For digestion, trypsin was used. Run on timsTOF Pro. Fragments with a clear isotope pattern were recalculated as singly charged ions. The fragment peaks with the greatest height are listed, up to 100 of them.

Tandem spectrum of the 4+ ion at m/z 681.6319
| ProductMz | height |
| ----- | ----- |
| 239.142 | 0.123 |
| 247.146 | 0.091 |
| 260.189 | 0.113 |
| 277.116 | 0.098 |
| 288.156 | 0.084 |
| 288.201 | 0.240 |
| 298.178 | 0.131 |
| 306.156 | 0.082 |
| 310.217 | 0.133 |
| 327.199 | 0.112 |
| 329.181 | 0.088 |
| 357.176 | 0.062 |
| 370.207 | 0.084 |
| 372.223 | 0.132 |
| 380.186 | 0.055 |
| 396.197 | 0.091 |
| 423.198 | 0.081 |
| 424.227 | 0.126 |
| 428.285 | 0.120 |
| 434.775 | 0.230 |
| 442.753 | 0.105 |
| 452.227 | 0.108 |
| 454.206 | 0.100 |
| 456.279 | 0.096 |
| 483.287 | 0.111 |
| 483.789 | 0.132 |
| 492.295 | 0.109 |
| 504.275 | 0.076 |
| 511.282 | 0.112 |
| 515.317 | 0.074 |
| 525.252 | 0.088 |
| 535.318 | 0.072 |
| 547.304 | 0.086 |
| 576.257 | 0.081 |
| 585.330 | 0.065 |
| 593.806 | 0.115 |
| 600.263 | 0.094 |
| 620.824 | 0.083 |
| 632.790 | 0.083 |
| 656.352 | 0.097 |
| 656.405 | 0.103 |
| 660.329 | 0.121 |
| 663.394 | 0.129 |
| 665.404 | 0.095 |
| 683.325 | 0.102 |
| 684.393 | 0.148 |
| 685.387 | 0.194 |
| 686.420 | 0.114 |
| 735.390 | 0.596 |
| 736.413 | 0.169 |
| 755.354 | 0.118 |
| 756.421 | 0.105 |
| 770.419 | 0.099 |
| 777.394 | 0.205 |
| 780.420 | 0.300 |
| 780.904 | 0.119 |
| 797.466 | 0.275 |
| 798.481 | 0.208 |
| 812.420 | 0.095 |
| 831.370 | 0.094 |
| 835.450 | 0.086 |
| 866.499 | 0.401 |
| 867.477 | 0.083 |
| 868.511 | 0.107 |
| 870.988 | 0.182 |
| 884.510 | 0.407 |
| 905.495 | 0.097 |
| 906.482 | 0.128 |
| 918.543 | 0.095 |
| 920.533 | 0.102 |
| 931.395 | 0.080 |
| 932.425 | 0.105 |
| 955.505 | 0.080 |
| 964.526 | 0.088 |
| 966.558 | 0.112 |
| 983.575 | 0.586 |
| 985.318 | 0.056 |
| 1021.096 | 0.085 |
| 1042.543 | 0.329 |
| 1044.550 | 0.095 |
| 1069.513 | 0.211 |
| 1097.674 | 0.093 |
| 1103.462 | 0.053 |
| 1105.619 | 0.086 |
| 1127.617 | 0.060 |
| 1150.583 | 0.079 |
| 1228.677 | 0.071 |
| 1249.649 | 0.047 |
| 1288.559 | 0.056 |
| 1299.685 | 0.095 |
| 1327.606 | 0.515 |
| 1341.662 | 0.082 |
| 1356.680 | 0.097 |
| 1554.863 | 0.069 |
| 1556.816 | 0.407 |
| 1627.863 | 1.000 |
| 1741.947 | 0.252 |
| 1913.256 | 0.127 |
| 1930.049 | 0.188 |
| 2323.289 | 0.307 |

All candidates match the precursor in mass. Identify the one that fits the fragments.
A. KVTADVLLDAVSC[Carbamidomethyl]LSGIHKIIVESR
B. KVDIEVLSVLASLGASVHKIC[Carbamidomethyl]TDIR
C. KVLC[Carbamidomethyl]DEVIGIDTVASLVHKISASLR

B

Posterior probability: 0.99
Identified fragments: 1627.863 (y15) | 735.390 (y13^2) | 983.575 (b9) | 884.510 (b8) | 1556.816 (y14) | 866.499 (b8-18) | 1042.543 (y8) | 797.466 (b7) | 288.201 (y2) | 777.394 (y6) | 870.988 (y16^2) | 684.393 (b6) | 483.789 (b9-17^2) | 428.285 (a4) | 966.558 (b9-17) | 483.287 (b9-18^2) | 492.295 (b9^2) | 442.753 (b8^2) | 905.495 (y7) | 1356.680 (y12) | 456.279 (b4) | 1299.685 (y11) | 329.181 (internal-ASLG) | 867.477 (b8-17) | 955.505 (y18-17^2) | 504.275 (y4) | 585.330 (b5)